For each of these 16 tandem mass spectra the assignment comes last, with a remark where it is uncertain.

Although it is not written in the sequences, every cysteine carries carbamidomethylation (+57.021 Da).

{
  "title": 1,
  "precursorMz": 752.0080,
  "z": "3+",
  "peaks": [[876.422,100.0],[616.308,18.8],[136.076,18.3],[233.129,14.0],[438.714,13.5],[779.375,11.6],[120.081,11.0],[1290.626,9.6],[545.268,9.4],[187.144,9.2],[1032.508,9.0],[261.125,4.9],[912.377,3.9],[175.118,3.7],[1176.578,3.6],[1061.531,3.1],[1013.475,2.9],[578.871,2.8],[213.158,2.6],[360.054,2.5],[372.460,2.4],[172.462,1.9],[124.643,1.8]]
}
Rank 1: AQDGDYYVFYGVPYAGPTDR (90%)
Interpreted peaks: y(8) at 876.422, y(6) at 616.308, imm Y at 136.076, PY-CO internal at 233.129, y(8)++ at 438.714, y(7) at 779.375, imm F at 120.081, y(5) at 545.268, y(10) at 1032.508, PY internal at 261.125, b(8) at 912.377, y(1) at 175.118

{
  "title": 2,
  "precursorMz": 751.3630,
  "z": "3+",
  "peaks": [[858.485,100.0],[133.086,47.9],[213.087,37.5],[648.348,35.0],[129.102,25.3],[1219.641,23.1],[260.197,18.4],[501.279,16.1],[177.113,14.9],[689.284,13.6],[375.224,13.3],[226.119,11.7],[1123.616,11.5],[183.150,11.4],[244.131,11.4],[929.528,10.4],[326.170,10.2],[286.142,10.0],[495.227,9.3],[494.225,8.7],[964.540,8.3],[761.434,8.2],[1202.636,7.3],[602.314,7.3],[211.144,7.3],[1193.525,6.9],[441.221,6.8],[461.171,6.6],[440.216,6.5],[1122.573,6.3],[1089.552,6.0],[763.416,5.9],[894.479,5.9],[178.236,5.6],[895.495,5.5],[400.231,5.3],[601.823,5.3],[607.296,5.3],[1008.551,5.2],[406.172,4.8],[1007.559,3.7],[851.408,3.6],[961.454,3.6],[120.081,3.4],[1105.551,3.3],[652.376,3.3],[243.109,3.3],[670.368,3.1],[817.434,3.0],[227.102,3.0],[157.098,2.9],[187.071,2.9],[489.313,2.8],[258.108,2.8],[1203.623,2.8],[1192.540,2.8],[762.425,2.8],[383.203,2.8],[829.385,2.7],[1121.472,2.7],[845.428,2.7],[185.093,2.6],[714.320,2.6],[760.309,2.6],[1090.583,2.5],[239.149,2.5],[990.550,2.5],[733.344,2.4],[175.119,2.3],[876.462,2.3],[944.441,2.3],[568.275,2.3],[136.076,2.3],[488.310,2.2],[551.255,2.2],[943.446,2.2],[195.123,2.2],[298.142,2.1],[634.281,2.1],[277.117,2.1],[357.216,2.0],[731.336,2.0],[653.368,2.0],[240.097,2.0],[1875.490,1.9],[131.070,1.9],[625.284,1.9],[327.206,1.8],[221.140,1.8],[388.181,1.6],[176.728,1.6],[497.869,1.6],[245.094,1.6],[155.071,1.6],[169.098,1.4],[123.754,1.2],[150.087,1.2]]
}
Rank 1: GVEFPM(+15.99)TDLDAMAPIFTPQR (70%) or GVEFPMTDLDAM(+15.99)APIFTPQR (30%)
Interpreted peaks under the best match: y(7) at 858.485, y(5) at 648.348, a(2) at 129.102, y(4) at 501.279, PM(+15.99)TDLD internal at 689.284, y(8) at 929.528, b(3) at 286.142, y(6) at 761.434, PM(+15.99)TD internal at 461.171, y(3) at 400.231, imm F at 120.081, b(2) at 157.098, y(3)-NH3 at 383.203, b(10) at 1121.472, y(1) at 175.119

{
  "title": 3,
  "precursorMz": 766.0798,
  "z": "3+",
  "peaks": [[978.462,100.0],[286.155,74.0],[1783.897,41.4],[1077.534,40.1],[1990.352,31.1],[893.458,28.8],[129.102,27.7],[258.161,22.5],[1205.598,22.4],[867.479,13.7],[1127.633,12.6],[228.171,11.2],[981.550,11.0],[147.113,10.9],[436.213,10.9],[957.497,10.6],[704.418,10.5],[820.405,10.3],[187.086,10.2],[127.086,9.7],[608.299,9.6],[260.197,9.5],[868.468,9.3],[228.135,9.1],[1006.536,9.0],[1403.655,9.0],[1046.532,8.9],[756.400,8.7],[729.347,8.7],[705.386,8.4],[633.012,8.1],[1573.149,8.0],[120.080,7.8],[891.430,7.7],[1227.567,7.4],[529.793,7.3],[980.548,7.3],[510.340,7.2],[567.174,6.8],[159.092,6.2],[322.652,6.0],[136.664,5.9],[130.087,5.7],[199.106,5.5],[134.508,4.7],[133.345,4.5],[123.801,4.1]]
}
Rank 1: VWVKPSSEQQFLYGHHIIK (99%)
Interpreted peaks: b(2) at 286.155, y(15) at 1783.897, y(1)-H2O at 129.102, a(2) at 258.161, y(7) at 867.479, y(9) at 1127.633, y(1) at 147.113, y(6) at 704.418, y(2) at 260.197, imm F at 120.080, y(8) at 980.548, y(4) at 510.340, imm W at 159.092, y(1)-NH3 at 130.087

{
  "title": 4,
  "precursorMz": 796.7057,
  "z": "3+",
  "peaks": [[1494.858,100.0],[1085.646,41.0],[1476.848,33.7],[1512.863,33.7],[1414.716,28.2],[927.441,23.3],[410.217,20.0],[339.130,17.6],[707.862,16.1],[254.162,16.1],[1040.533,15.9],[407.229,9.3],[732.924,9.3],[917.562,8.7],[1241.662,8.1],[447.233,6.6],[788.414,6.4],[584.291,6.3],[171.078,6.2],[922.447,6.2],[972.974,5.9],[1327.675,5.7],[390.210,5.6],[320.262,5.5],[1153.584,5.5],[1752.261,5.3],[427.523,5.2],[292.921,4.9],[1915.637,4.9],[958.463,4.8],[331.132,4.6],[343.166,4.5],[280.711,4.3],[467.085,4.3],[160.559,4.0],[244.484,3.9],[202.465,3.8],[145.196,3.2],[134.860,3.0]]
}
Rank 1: (-17.03)-QGSTSTSENVSSSIINQTHGSQR (90%)
Interpreted peaks: y(13) at 1414.716, y(8) at 927.441, b(4)-H2O at 339.130, y(13)++ at 707.862, y(9) at 1040.533, y(4) at 447.233, y(5) at 584.291, y(17)++ at 922.447, y(18)++ at 972.974, y(12) at 1327.675, y(3) at 390.210

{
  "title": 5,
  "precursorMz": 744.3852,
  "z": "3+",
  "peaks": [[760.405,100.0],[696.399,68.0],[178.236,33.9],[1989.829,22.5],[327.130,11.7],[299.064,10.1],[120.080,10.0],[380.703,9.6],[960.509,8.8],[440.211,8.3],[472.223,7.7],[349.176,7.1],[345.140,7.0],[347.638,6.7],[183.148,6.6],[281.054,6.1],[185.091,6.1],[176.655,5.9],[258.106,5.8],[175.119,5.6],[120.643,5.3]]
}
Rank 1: GDATILQPTCITTVPLIM(+15.99)DR (60%)
Interpreted peaks: y(6) at 760.405, y(6)-CH4SO at 696.399, b(4)-H2O at 327.130, y(6)++ at 380.703, y(8) at 960.509, b(5)-H2O at 440.211, PTCI internal at 472.223, b(4) at 345.140, y(1) at 175.119

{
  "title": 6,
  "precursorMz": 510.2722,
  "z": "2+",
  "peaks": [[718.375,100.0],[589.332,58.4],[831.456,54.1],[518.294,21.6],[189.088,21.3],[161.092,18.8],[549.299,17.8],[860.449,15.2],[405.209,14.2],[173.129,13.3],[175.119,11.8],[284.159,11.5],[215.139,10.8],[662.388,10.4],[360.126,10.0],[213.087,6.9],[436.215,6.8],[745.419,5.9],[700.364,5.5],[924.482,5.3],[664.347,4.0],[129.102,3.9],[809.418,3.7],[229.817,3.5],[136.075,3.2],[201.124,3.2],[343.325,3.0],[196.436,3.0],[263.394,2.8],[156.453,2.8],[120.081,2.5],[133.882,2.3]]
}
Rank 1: TSIEALTER (99%)
Interpreted peaks: y(6) at 718.375, y(5) at 589.332, y(7) at 831.456, y(4) at 518.294, b(2) at 189.088, a(2) at 161.092, y(3) at 405.209, SI-CO internal at 173.129, y(1) at 175.119, b(3)-H2O at 284.159, LT internal at 215.139, y(6)-H2O at 700.364, SI internal at 201.124

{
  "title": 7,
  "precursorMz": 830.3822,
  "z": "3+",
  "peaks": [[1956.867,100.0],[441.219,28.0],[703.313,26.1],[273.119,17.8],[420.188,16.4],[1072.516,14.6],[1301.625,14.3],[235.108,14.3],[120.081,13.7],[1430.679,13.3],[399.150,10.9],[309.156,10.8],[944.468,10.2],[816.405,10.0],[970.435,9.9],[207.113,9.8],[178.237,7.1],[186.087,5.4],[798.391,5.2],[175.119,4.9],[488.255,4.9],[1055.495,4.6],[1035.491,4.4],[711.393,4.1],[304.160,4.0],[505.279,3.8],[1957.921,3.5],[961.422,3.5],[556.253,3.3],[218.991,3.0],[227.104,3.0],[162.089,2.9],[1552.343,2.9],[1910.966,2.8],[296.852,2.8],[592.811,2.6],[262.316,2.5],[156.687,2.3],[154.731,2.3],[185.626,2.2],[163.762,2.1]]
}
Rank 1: FSGQLPEGDQETQQQIFDHER (99%)
Interpreted peaks: y(16) at 1956.867, y(3) at 441.219, y(5) at 703.313, SGQ internal at 273.119, b(4) at 420.188, y(8) at 1072.516, y(10) at 1301.625, b(2) at 235.108, imm F at 120.081, y(11) at 1430.679, PEGD internal at 399.150, y(7) at 944.468, y(6) at 816.405, y(16)-NH3++ at 970.435, a(2) at 207.113, GQ internal at 186.087, b(8)-H2O at 798.391, y(1) at 175.119, y(8)-NH3 at 1055.495, y(17)++ at 1035.491, y(2) at 304.160, y(4) at 556.253, PE internal at 227.104

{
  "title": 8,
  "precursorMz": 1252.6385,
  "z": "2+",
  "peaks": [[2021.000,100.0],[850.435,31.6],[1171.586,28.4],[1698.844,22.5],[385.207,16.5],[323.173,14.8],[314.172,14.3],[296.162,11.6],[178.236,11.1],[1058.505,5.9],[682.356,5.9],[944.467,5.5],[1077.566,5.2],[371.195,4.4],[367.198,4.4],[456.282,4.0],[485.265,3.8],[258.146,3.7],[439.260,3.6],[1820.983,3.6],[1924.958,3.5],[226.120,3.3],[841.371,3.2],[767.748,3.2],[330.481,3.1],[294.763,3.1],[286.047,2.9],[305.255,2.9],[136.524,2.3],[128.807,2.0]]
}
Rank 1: ELAAVPPQPYVFDNLPYSEVQK (90%)
Interpreted peaks: y(17) at 2021.000, y(7) at 850.435, y(14) at 1698.844, b(4) at 385.207, PPQ internal at 323.173, b(3) at 314.172, b(3)-H2O at 296.162, PPQPYV internal at 682.356, y(9) at 1077.566, b(4)-H2O at 367.198, y(4)-H2O at 485.265, y(2)-NH3 at 258.146, PQ internal at 226.120

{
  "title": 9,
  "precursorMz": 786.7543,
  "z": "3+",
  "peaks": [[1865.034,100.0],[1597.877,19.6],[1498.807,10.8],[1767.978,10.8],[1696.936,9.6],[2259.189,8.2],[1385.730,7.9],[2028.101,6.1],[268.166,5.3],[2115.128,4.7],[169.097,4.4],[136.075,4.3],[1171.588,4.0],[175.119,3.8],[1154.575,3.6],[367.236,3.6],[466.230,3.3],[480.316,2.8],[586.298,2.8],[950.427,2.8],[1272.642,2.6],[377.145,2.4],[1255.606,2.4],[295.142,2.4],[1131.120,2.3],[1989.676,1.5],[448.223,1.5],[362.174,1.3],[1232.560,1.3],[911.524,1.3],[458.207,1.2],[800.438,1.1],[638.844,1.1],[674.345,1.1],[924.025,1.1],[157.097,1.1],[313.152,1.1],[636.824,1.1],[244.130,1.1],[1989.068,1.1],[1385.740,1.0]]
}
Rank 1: VGSSYPAVVLITPAVTEPMRDR (99%)
Interpreted peaks: y(17) at 1865.034, y(14) at 1597.877, y(13) at 1498.807, y(16) at 1767.978, y(15) at 1696.936, y(21) at 2259.189, y(12) at 1385.730, y(18) at 2028.101, PAV internal at 268.166, y(19) at 2115.128, PA internal at 169.097, imm Y at 136.075, y(10) at 1171.588, y(1) at 175.119, y(10)-NH3 at 1154.575, PAVV internal at 367.236, PAVVL internal at 480.316, y(10)++ at 586.298, y(11) at 1272.642, y(11)-NH3 at 1255.606, y(5) at 674.345, y(17)-H2O++ at 924.025, b(2) at 157.097, b(4)-H2O at 313.152, y(11)++ at 636.824, b(3) at 244.130

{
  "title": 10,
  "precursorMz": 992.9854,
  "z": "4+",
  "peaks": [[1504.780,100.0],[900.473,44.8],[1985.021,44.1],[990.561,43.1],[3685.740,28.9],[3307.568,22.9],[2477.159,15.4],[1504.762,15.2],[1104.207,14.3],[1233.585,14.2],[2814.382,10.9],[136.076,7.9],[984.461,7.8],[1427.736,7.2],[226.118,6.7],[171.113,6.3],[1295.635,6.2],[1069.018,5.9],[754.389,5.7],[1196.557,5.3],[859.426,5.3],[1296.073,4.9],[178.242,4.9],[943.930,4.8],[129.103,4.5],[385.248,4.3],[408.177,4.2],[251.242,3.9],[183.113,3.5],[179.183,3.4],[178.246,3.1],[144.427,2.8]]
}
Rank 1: IGITNYDEYGLVREEQKDEPDPCEKPNFGTLTLK (60%)
Interpreted peaks: y(13) at 1504.780, y(9) at 990.561, y(31) at 3685.740, y(28) at 3307.568, imm Y at 136.076, b(2) at 171.113, y(1)-H2O at 129.103, b(4) at 385.248

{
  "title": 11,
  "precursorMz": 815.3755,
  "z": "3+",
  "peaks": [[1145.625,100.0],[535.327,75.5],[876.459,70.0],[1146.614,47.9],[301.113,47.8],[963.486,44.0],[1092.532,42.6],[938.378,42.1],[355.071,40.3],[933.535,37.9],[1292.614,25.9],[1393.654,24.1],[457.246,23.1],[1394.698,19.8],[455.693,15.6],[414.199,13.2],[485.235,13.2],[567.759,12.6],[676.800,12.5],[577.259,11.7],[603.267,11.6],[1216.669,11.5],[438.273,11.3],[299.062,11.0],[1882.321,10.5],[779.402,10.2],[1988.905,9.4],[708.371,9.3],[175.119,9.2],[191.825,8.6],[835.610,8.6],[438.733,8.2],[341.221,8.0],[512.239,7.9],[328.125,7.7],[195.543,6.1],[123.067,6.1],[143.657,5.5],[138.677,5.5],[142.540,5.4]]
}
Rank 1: FDQHSGEHLTAEESPAEYLQR (90%)
Interpreted peaks: y(7) at 876.459, y(8) at 963.486, y(9) at 1092.532, b(8) at 938.378, y(11) at 1292.614, y(12) at 1393.654, b(10)-H2O++ at 567.759, b(12)++ at 676.800, b(11)-H2O++ at 603.267, y(6) at 779.402, y(5) at 708.371, y(1) at 175.119, y(7)++ at 438.733, b(6)-NH3++ at 328.125

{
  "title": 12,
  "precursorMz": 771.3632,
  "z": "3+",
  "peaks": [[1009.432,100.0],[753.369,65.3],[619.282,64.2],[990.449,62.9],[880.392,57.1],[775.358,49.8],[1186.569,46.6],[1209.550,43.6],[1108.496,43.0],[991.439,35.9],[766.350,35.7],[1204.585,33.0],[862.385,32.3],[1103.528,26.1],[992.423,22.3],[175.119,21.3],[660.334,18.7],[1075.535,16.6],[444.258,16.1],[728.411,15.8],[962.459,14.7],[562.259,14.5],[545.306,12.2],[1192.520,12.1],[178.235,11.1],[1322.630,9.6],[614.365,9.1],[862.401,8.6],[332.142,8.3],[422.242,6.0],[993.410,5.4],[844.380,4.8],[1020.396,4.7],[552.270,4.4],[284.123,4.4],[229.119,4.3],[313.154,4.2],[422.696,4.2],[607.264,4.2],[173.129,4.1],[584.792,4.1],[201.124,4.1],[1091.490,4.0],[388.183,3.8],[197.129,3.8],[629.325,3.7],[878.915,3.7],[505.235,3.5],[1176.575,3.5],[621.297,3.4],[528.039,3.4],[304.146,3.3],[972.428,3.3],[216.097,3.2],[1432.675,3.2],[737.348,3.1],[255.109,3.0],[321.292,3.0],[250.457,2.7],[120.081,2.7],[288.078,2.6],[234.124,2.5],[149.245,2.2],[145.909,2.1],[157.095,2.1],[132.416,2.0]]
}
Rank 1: RSSITDDSQLTVENFGGSQDR (99%)
Interpreted peaks: y(9) at 1009.432, y(6) at 619.282, b(9) at 990.449, y(8) at 880.392, b(7) at 775.358, b(11)-H2O at 1186.569, y(11) at 1209.550, y(10) at 1108.496, y(7) at 766.350, b(11) at 1204.585, b(8) at 862.385, b(10) at 1103.528, y(9)-NH3 at 992.423, y(1) at 175.119, b(6) at 660.334, a(10) at 1075.535, b(4) at 444.258, a(9) at 962.459, y(5) at 562.259, b(5) at 545.306, y(11)-NH3 at 1192.520, y(12) at 1322.630, b(8)-H2O at 844.380, b(10)++ at 552.270, VE internal at 229.119, b(8)-H2O++ at 422.696, SI-CO internal at 173.129, SI internal at 201.124, y(10)-NH3 at 1091.490, b(7)++ at 388.183, y(4) at 505.235, b(9)-H2O at 972.428, SQ internal at 216.097, b(13) at 1432.675, imm F at 120.081

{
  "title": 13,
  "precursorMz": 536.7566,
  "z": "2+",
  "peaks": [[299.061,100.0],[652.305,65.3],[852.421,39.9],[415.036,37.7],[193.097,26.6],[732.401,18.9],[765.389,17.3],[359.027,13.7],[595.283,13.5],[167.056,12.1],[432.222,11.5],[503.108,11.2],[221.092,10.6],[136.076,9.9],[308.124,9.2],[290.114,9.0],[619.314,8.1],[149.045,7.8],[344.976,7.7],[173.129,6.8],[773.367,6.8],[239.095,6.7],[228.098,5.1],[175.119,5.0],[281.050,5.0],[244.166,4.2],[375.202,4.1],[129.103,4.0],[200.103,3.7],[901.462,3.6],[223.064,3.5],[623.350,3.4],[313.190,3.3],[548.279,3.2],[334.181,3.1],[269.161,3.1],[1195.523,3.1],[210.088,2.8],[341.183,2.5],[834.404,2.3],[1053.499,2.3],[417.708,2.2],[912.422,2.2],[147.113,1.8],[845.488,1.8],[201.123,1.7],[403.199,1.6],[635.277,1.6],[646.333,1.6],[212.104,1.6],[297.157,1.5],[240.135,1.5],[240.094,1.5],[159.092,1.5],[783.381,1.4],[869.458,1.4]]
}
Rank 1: GYSLGYGAER (99%)
Interpreted peaks: y(6) at 652.305, y(8) at 852.421, a(2) at 193.097, y(7) at 765.389, y(5) at 595.283, y(4) at 432.222, b(2) at 221.092, imm Y at 136.076, b(3) at 308.124, b(3)-H2O at 290.114, SL-CO internal at 173.129, y(1) at 175.119, y(3) at 375.202, y(8)-H2O at 834.404, y(8)-H2O++ at 417.708, SL internal at 201.123, b(4)-H2O at 403.199, y(6)-NH3 at 635.277

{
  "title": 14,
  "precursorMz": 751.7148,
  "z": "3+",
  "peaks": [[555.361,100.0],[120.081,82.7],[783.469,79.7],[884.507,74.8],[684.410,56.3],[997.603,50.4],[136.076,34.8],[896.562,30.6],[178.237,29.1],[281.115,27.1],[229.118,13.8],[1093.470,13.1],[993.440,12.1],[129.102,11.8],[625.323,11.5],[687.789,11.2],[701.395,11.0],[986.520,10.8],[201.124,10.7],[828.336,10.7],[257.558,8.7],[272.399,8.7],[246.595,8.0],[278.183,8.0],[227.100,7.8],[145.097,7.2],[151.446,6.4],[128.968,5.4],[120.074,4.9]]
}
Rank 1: LDISEYDEQYTLVEPGLIR (90%)
Interpreted peaks: y(5) at 555.361, y(7) at 783.469, y(6) at 684.410, y(9) at 997.603, imm Y at 136.076, y(8) at 896.562, b(2) at 229.118, b(9) at 1093.470, a(2) at 201.124, y(5)++ at 278.183

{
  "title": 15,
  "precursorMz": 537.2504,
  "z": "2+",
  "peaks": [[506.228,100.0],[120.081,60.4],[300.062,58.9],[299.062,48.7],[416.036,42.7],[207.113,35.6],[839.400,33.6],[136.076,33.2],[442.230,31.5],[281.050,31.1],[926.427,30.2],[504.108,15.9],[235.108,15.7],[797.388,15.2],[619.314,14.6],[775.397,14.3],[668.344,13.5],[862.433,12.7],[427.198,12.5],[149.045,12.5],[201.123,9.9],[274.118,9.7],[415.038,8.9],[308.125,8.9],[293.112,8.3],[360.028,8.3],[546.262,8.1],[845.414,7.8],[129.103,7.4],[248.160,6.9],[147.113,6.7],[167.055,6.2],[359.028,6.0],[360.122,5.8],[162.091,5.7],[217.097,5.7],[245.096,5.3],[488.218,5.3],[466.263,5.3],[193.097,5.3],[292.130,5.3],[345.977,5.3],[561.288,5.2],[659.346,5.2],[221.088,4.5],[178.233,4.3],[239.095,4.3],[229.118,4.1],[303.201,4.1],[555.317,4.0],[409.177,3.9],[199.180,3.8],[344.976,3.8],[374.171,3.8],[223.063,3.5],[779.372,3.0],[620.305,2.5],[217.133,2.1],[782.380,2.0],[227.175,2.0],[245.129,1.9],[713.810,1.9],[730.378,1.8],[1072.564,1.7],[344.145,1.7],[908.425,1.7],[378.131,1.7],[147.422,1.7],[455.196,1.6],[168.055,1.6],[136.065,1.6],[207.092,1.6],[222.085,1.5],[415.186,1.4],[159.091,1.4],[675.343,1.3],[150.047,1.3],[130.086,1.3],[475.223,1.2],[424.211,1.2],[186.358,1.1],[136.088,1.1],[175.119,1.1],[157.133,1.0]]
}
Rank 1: FSGYIPM(+15.99)DK (99%)
Interpreted peaks: y(4) at 506.228, imm F at 120.081, a(2) at 207.113, y(7) at 839.400, imm Y at 136.076, y(4)-CH4SO at 442.230, y(8) at 926.427, b(2) at 235.108, y(5) at 619.314, y(7)-CH4SO at 775.397, y(8)-CH4SO at 862.433, a(4) at 427.198, b(3)-H2O at 274.118, SGY internal at 308.125, y(1)-H2O at 129.103, y(1) at 147.113, PM(+15.99)D internal at 360.122, b(2)-H2O at 217.097, PM(+15.99) internal at 245.096, y(4)-H2O at 488.218, b(3) at 292.130, y(5)-CH4SO at 555.317, y(3) at 409.177, y(6) at 782.380, y(8)-H2O at 908.425, b(4) at 455.196, y(1)-NH3 at 130.086

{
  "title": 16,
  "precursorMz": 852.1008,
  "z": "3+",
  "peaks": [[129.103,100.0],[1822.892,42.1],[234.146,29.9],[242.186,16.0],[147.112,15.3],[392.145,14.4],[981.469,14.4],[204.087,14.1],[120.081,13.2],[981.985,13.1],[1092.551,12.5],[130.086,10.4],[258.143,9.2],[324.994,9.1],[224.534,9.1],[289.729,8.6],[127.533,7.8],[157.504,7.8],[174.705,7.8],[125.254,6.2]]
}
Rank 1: LKEDFVACDSSDDRPLIIFVSK (90%)
Interpreted peaks: y(1)-H2O at 129.103, y(16) at 1822.892, y(2) at 234.146, b(2) at 242.186, y(1) at 147.112, EDF internal at 392.145, b(17)++ at 981.469, imm F at 120.081, y(19)++ at 1092.551, y(1)-NH3 at 130.086, KE internal at 258.143

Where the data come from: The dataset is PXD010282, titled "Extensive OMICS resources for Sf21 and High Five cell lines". The study's record names Spodoptera frugiperda and Trichoplusia ni. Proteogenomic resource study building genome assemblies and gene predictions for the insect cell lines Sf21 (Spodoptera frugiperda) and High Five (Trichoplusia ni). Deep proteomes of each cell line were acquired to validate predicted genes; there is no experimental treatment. enzyme=trypsin. Where isotope peaks gave a fragment's charge, it was converted to its singly charged m/z.